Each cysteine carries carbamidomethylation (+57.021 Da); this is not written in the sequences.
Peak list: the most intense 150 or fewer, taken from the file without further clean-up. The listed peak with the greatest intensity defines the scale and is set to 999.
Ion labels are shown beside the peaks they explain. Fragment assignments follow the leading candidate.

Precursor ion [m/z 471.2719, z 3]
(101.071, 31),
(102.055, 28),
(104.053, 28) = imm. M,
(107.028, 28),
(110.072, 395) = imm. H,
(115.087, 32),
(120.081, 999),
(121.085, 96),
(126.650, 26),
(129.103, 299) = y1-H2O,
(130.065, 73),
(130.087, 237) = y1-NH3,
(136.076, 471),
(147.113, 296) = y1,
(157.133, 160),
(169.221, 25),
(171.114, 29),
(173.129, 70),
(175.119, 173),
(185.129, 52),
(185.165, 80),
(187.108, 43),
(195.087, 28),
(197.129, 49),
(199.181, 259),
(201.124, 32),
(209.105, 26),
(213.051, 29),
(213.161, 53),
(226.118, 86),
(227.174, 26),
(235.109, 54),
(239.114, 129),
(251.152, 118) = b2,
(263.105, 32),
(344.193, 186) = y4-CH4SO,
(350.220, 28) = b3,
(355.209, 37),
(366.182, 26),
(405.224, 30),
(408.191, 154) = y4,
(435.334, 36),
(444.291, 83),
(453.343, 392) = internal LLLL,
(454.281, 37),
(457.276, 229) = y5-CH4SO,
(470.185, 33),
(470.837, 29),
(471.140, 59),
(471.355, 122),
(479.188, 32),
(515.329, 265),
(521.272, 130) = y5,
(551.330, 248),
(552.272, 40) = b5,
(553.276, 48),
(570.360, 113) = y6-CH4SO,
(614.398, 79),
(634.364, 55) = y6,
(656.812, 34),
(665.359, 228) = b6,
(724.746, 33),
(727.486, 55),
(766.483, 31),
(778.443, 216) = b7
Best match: LHVSDLLLLGGM(ox)K (99%)
PTMs: oxidation on M12
Theoretical neutral mass: 1410.7905 Da

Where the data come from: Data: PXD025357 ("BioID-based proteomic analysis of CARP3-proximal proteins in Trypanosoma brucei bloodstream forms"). Material from Trypanosoma brucei was analysed. Recorded for this sample: material: cells; time: bloodstream form. Protease: trypsin. Acquisition was done on Q Exactive. Multiply charged fragments may be listed at their singly charged m/z, since the data were charge-deconvoluted.